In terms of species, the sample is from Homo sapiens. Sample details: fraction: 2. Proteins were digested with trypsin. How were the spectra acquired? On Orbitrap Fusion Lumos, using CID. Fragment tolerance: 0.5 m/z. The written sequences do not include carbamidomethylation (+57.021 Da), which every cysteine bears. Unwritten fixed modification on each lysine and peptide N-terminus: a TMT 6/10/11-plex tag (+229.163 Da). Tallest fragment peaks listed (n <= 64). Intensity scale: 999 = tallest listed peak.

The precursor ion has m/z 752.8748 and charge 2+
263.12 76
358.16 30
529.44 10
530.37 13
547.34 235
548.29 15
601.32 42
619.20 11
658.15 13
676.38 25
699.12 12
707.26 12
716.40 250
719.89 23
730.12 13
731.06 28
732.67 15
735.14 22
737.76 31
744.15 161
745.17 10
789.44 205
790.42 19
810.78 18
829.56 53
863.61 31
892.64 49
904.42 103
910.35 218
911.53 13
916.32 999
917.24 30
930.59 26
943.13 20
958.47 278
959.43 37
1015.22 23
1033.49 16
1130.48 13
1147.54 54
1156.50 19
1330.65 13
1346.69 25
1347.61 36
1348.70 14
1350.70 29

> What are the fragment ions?
547.34 [y5], 676.38 [y6 +E], 789.44 [y7 +I], 904.42 [y8 +D], 1147.54 [y10 +NE], 358.16 [b1 +Q], 601.32 [b3 +NE], 716.40 [b4 +D], 829.56 [b5 +I], 958.47 [b6 +E], 1330.65 [b10], 930.59 [a6], 744.15 [p-H2O 2+], 548.29 [y5 13C], 790.42 [y7 13C], 959.43 [b6 13C]

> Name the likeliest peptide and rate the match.
QNEDIEPTSSR
Assignment confidence: very strong

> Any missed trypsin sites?
No missed sites.

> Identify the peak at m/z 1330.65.
That's b10 at m/z 1330.65, in other words the first 10 residues (QNEDIEPTSS), charge 1+.

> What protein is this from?
WD repeat-containing protein 70 (WDR70, Q9NW82), residues 76 to 86.

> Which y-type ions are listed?
y5, y6, y7, y8 and y10.